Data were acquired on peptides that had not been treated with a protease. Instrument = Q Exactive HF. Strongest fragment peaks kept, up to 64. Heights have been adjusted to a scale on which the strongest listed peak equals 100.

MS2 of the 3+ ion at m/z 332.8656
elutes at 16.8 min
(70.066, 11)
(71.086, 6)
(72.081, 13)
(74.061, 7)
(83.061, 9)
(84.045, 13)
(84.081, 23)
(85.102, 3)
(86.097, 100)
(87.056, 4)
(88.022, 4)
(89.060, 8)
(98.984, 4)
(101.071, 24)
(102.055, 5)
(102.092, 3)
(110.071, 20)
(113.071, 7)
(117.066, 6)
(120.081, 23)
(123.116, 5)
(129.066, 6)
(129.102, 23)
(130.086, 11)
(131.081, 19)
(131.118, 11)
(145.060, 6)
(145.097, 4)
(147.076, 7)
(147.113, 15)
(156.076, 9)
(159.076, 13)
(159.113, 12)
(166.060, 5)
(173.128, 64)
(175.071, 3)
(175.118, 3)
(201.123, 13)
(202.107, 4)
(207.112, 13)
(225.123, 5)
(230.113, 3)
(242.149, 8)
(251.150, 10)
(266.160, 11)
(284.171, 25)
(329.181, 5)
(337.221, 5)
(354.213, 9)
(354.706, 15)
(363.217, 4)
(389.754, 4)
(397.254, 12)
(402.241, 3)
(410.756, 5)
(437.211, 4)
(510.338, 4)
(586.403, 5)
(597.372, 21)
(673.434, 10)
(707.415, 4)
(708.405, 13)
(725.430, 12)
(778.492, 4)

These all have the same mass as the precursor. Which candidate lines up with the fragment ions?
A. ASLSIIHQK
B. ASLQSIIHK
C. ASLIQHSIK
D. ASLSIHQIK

Selected: B, ASLQSIIHK. In terms of matched b and y ions, the counts are 5 for A, 9 for B, 5 for C and 5 for D.

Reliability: 0.99
Peak annotations: y1 +K at 147.11, y1 2+ at 74.06, y2 +H at 284.17, y3 +I at 397.25, y4 +I at 510.34, y5 +S at 597.37, y6 +Q at 725.43, y6 2+ at 363.22, b2 +AS at 159.08, y1-H2O at 129.10, y1-NH3 at 130.09, y2-H2O at 266.16, y6-H2O at 707.42, y6-NH3 at 708.41, y6-H2O 2+ at 354.21, y6-NH3 2+ at 354.71, y7-H2O 2+ at 410.76, a2 at 131.08, internal SL-CO at 173.13, internal SL at 201.12, internal LQ at 242.15, internal IH at 251.15, internal SLQ at 329.18, imm Q-NH3 at 84.05, imm K-NH3 at 84.08, imm L/I at 86.10, imm Q at 101.07, imm H at 110.07